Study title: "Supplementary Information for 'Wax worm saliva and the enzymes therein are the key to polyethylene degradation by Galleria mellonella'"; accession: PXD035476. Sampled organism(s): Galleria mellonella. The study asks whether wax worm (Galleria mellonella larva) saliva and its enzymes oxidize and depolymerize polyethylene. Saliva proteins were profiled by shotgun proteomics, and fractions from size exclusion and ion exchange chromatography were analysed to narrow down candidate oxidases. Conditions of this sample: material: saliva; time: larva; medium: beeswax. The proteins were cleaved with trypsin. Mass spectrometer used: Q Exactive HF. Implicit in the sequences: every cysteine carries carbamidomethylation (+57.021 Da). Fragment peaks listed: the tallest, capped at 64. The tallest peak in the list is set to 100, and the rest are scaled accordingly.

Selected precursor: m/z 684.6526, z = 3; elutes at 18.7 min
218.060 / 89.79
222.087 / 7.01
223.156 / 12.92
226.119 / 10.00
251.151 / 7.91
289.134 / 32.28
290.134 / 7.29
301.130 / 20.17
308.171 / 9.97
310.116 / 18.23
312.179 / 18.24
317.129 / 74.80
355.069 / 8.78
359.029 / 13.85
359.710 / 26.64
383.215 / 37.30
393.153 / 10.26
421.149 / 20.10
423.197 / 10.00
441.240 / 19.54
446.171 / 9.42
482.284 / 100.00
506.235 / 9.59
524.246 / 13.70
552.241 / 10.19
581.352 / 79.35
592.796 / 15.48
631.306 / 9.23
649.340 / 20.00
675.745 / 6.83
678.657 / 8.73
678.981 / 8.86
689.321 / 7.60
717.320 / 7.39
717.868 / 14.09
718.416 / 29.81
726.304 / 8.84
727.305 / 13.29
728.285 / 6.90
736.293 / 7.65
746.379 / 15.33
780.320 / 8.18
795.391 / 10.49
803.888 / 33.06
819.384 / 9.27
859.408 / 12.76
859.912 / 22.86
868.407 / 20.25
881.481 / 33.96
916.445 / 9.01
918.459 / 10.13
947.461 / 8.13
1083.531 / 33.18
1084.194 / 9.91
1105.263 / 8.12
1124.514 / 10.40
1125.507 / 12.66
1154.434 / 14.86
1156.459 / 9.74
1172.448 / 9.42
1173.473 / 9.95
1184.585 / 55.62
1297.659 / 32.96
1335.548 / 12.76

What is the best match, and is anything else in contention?
CGVEN[Deamidated]GHLTSDYHVVAHR (99%)

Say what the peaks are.
- 312.179: y2
- 383.215: y3
- 482.284: y4
- 581.352: y5
- 718.416: y6
- 359.710: y6++
- 881.481: y7
- 441.240: y7++
- 1083.531: y9
- 1184.585: y10
- 592.796: y10++
- 1297.659: y11
- 649.340: y11++
- 717.868: y12++
- 746.379: y13++
- 803.888: y14++
- 868.407: y15++
- 631.306: y17+++
- 218.060: b2
- 317.129: b3
- 446.171: b4
- 736.293: b13++
- 859.408: y15-H2O++
- 1154.434: b11-NH3
- 727.305: b13-H2O++
- 289.134: a3
- 678.657: parent-H2O+++
- 678.981: parent-NH3+++
- 223.156: internal HL-CO
- 251.151: internal HL
- 301.130: internal YH
- 308.171: internal GHL
- 310.116: internal N[Deamidated]GH
- 423.197: internal N[Deamidated]GHL
- 859.912: y15-H2O++ 13C